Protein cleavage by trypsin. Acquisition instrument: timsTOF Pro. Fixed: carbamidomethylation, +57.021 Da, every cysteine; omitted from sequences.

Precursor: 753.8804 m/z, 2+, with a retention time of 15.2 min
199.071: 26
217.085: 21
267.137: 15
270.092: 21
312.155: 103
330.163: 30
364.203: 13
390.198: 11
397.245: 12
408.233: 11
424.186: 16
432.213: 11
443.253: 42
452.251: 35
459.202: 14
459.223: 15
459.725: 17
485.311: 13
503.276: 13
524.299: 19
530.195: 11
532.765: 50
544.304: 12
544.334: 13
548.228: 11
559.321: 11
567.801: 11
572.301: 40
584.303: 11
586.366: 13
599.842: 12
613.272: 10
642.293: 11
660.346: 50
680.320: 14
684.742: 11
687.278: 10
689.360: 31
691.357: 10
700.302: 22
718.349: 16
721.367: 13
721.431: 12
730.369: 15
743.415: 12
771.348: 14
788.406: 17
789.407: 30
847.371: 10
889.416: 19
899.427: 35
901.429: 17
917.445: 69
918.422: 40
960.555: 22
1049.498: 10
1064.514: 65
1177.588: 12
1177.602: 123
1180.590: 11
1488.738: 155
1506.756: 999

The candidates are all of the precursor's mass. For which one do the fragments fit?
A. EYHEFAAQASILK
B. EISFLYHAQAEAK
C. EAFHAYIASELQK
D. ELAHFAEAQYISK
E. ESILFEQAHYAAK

Final answer: E, ESILFEQAHYAAK.

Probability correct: 0.99
Assigned peaks:
199.071,b2-H2O+
217.085,b2+
312.155,b3-H2O+
330.163,b3+
443.253,b4+
452.251,y4+
459.223,y8++
459.725,y8++ isotope
532.765,y9++
572.301,b5-H2O+
660.346,y6+
689.360,y12++
788.406,y7+
899.427,y8-H2O+
901.429,b8-NH3+
917.445,y8+
1064.514,y9+
1177.602,y10+
1506.756,prec+